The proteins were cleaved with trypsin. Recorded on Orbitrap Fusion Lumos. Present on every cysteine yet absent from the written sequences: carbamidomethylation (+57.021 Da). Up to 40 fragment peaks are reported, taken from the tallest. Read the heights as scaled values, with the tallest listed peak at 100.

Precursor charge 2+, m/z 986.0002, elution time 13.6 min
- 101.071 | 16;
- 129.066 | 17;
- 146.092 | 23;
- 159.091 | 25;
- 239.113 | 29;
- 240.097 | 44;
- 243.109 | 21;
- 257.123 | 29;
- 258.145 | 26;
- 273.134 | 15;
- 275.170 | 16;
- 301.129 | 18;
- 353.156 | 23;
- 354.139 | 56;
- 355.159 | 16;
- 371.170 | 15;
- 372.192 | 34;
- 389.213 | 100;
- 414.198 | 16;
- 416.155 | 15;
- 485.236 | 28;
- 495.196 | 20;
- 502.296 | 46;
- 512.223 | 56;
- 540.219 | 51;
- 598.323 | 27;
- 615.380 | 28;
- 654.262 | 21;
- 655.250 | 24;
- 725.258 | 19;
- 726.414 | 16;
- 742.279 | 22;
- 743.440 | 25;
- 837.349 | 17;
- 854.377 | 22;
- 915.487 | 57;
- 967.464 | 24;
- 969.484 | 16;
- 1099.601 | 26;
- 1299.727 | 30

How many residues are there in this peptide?
Its length is 17 residues.

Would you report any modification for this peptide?
No modifications to list.

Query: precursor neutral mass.
First m/z − 1.00728, then × 2: 1969.986 Da.

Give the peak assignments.
275.170 (y2+ +QK) | 389.213 (y3+ +N) | 502.296 (y4+ +I) | 615.380 (y5+ +L) | 743.440 (y6+ +Q) | 915.487 (y8+ +GD) | 1099.601 (y10+ +IA) | 1299.727 (y12+ +SL) | 257.123 (b2+ +QQ) | 371.170 (b3+ +N) | 258.145 (y2-NH3+) | 726.414 (y6-NH3+) | 239.113 (b2-H2O+) | 240.097 (b2-NH3+) | 353.156 (b3-H2O+) | 354.139 (b3-NH3+) | 540.219 (b4-NH3+) | 654.262 (b5-H2O+) | 655.250 (b5-NH3+) | 742.279 (b6-NH3+) | 854.377 (b7-H2O+) | 967.464 (b8-H2O+) | 101.071 (a1+) | 129.066 (int. AG) | 243.109 (int. QN) | 273.134 (int. NW-CO) | 301.129 (int. NW) | 414.198 (int. GDQL) | 416.155 (int. NWD) | 159.091 (imm(W))

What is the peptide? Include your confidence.
QQNWDSLIAGDQLINQK
How sure: 99%

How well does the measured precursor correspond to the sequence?
With a calculated m/z of 986.0002, the error comes to 0.0 ppm.

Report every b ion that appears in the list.
b2 and b3.